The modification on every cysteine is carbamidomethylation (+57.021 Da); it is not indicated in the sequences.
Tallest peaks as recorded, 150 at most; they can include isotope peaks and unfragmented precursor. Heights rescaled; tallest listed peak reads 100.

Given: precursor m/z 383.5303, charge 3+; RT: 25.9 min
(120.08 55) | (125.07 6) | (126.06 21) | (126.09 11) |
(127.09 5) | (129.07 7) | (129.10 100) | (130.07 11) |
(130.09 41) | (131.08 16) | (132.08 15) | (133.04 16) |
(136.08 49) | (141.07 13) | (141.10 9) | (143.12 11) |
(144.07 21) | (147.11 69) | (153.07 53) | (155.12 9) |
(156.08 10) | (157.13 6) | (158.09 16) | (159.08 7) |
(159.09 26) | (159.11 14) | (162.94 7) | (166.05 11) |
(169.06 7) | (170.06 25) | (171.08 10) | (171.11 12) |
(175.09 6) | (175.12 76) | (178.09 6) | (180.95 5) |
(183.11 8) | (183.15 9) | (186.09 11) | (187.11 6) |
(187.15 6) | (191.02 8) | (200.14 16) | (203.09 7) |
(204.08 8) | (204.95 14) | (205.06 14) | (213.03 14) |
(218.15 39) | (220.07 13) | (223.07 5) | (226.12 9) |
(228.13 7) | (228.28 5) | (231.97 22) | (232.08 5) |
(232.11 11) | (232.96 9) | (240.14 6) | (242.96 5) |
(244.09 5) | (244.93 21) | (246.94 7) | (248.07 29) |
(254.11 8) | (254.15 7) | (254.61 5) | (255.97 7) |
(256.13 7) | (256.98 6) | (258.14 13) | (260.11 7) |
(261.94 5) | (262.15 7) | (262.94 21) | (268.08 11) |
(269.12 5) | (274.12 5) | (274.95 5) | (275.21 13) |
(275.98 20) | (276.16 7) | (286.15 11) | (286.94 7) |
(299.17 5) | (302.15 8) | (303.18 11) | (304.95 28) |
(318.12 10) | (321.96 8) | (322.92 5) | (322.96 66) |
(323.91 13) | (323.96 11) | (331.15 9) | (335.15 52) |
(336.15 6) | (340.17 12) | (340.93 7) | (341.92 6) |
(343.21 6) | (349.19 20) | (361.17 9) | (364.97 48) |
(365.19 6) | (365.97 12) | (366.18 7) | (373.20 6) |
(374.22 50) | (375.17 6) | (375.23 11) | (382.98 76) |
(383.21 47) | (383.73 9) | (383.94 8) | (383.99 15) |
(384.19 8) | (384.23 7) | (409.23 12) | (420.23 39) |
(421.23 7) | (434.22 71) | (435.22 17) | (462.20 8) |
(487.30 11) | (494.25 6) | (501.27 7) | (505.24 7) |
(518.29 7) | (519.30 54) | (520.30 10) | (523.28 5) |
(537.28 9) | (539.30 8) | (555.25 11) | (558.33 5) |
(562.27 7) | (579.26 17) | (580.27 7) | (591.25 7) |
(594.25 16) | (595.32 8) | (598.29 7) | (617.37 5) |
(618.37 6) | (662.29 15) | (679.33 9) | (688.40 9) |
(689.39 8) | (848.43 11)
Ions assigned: 158.09 -> y1-NH3, 175.12 -> y1, 286.15 -> y2-NH3, 303.18 -> y2, 374.22 -> y3, 462.20 -> b4, 487.30 -> y4, 558.33 -> y5, 591.25 -> b5, 598.29 -> b6-CH4SO, 662.29 -> b6
Candidate: KM(+15.99)DAEAIAQR
ID confidence: very likely
Calculated monoisotopic mass: 1147.5656 Da | Precursor mass error: +3.1 ppm | Explained intensity: 9% | Cleavages seen: 6 of 9 | Protein's organism: Bombyx mori | Precursor neutral mass: 1147.569 Da

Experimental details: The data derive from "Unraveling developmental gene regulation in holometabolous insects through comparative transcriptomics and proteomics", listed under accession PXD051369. The sample originates from Bombyx mori. Conditions of this sample: material: whole animal; time: pupa, day 3 post-pupation; stage: pupa. Proteins were subjected to digestion with trypsin. Instrument used: Orbitrap Exploris 480. Fragmentation used: HCD.